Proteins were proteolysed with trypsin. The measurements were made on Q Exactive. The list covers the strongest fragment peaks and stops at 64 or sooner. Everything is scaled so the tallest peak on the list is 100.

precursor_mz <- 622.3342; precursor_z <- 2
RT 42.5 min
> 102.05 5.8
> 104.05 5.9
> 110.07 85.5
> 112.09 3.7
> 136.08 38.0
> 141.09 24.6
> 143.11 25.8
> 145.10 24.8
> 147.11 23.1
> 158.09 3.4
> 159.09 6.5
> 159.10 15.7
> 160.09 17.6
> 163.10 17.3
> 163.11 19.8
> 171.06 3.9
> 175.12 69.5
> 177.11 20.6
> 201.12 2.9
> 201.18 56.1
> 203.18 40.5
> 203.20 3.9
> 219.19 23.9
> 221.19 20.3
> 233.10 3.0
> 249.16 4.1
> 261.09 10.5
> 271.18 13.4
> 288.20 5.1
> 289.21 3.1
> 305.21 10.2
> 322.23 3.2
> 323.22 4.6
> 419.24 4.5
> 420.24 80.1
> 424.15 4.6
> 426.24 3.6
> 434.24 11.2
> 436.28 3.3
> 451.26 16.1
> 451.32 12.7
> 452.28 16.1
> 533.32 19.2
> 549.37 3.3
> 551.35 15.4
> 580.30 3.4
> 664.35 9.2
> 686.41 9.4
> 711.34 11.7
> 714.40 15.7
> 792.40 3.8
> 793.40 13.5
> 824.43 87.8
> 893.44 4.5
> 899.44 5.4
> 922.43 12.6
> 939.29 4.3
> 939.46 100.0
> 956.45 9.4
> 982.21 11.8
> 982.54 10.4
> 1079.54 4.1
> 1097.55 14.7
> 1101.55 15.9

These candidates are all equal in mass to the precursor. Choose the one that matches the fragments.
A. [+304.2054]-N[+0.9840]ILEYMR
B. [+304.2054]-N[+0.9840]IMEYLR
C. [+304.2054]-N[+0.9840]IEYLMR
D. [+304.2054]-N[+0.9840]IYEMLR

Option B.

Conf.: very high
Peak annotations:
ion	m/z
y1	175.12
y2	288.20
y3	451.26
y4	580.30
y5	711.34
y6	824.43
b1	420.24
b2	533.32
b3	664.35
b4	793.40
b5	956.45
y1-NH3	158.09
y2-NH3	271.18
y3-NH3	434.24
internal ME	261.09
imm(E)	102.05
imm(M)	104.05
imm(R-NH3)	112.09
imm(Y)	136.08
cleaved tag	305.21